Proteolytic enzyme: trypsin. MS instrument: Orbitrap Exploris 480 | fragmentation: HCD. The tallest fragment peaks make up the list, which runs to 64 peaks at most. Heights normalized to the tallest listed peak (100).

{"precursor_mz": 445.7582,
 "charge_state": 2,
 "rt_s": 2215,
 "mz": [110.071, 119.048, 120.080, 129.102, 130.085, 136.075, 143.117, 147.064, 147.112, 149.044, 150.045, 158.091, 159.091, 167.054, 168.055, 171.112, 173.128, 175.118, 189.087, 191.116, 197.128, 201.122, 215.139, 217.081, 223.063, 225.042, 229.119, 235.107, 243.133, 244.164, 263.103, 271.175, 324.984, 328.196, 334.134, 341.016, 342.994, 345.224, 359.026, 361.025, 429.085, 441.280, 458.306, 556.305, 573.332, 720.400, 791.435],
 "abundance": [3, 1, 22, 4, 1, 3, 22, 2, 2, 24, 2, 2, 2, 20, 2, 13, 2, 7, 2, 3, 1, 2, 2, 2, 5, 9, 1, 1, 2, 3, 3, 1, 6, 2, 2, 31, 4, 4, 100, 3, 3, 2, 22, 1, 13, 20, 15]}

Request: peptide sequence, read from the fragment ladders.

From precursor m/z 445.7582 and charge 2+, the neutral mass comes to 889.502 Da.

Take water plus a proton (19.018) as the start and read the y series from the C-terminus:
y1 175.118: +156.100 = R
y3 345.224: +170.106 = maybe A + V, or G + L/I; order not shown
y4 458.306: +113.082 = L/I
y5 573.332: +115.026 = D
y6 720.400: +147.068 = F
y7 791.435: +71.035 = A
From the final y ion to the whole peptide (MH+): 99.07 = V

Putting the steps together: VAFDL[gap 170.106]R. This is not a full sequence. Read L as L or I.

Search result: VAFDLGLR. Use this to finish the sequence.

170.106 = GL (calculated 170.106)
Whole peptide: calculated 889.502 Da, measured 889.502.

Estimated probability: 99%
Fragment annotation: 175.118 y1, 345.224 y3, 458.306 y4, 573.332 y5, 720.400 y6, 791.435 y7, 171.112 b2, 158.091 y1-NH3, 271.175 y2-NH3, 328.196 y3-NH3, 441.280 y4-NH3, 556.305 y5-NH3, 143.117 a2, 120.080 imm F